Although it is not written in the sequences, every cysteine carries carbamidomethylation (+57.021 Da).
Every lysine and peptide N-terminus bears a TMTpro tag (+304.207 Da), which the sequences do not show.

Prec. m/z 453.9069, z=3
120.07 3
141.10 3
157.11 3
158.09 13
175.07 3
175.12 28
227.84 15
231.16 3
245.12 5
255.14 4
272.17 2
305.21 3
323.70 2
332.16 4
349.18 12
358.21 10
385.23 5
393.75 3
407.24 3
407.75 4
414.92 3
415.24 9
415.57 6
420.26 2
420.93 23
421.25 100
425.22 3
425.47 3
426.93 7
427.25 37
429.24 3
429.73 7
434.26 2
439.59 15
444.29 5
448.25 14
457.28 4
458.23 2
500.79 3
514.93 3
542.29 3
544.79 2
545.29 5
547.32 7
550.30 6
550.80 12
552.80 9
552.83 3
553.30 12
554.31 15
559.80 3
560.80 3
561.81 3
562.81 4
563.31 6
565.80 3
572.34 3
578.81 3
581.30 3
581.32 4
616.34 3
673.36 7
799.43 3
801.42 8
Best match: RQGS(+79.97)VVSSR (0.99)
Modifications: phosphorylation on S4; Theoretical neutral mass: 1358.6992 Da; Mass error: -0.3 ppm; Share of listed intensity explained: 47%; From protein: FERM domain-containing protein 8 (FRMD8, Q9BZ67); Protein positions: 405-413; Species: Homo sapiens; Neutral mass: 1358.699 Da
Assignments:
157.11: y1-H2O
158.09: y1-NH3
175.07: int(SS)
175.12: y1
231.16: b1^2
245.12: y2-NH3
305.21: tag ion
323.70: b3^2
332.16: y3-NH3
349.18: y3
358.21: b4-H3PO4^2
407.75: b5-H3PO4^2
421.25: precursor-H3PO4^3
448.25: y4
457.28: b6-H3PO4^2
500.79: b7-H3PO4^2
547.32: y5
572.34: b2-NH3
616.34: y6-H3PO4
673.36: y7-H3PO4
801.42: y8-H3PO4

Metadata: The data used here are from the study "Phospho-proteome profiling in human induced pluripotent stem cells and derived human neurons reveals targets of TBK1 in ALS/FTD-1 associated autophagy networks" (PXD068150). In terms of species, the sample is from Homo sapiens. Cell pellets lysed in guanidine HCl, reduced, alkylated, LysC/trypsin digested, TMTpro 18-plex labelled and pooled; TiO2 phosphopeptide enrichment with flow-through kept; high-pH reversed-phase fractionation; Orbitrap LC-MS/MS with HCD MS2. Conditions of this sample: method: TMTpro 18-plex, Orbitrap HCD MS2. Enzyme used for proteolysis: trypsin. The fragmentation method was HCD.